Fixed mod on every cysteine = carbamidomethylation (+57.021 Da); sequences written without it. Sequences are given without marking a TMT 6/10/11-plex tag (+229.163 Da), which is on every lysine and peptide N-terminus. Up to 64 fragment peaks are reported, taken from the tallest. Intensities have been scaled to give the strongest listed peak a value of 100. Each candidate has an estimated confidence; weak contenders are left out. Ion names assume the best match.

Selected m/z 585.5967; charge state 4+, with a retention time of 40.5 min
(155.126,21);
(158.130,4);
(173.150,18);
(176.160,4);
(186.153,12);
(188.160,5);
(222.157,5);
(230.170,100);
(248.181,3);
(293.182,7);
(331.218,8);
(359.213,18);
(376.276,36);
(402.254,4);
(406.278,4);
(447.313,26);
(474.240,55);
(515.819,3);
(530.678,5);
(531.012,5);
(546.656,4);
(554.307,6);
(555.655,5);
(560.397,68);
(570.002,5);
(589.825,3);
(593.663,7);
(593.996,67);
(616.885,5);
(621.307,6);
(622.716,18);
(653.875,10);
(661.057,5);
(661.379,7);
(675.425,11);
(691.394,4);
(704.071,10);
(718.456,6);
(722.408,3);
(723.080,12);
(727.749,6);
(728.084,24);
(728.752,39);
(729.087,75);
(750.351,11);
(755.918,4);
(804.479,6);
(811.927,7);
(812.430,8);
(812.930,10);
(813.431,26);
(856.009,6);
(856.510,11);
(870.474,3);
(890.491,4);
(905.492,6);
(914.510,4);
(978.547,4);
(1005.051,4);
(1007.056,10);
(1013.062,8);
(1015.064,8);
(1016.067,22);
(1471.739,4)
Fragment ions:
- y1, 376.276
- y2, 447.313
- y3, 560.397
- y4, 675.425
- y7(2+), 616.885
- y8(3+), 530.678
- y10(3+), 622.716
- y11(3+), 661.057
- b1, 359.213
- b2, 474.240
- b3, 621.307
- b4, 750.351
- b5(2+), 554.307
- b6(2+), 589.825
- b8(3+), 555.655
- b9(2+), 890.491
- b9(3+), 593.996
- a1, 331.218
- tag ion, 230.170
- y8(3+) 13C, 531.012
Assignment: EDFEKAKEDLAK
Assignment confidence: 99%
Modified residues: only the fixed ones
Error: +0.9 ppm
Cleavages seen: 10 of 11
Source protein: Myosin-4 (Myh4, Q5SX39)
Protein positions: 858-869
Neutral mass: 2338.358 Da
Residues the ladder does not order: K7-E8

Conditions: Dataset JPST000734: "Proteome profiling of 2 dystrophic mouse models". The sample derives from Mus musculus. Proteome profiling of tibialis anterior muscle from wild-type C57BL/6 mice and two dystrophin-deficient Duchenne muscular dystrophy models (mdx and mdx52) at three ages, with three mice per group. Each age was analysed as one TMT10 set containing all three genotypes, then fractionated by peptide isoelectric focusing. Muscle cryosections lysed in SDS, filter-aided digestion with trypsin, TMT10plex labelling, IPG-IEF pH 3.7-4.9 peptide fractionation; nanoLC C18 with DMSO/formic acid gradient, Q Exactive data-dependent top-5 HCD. Sample details: strain: C57BL/6 background; material: tibialis anterior muscle; health: mixed: healthy and Duchenne muscular dystrophy models; time: 16 weeks of age; multiplexed genotypes: wild type, mdx, mdx52 (3 mice each); fraction: IEF fraction 49. Digestion enzyme: trypsin. Instrument and fragmentation method: Q Exactive, HCD.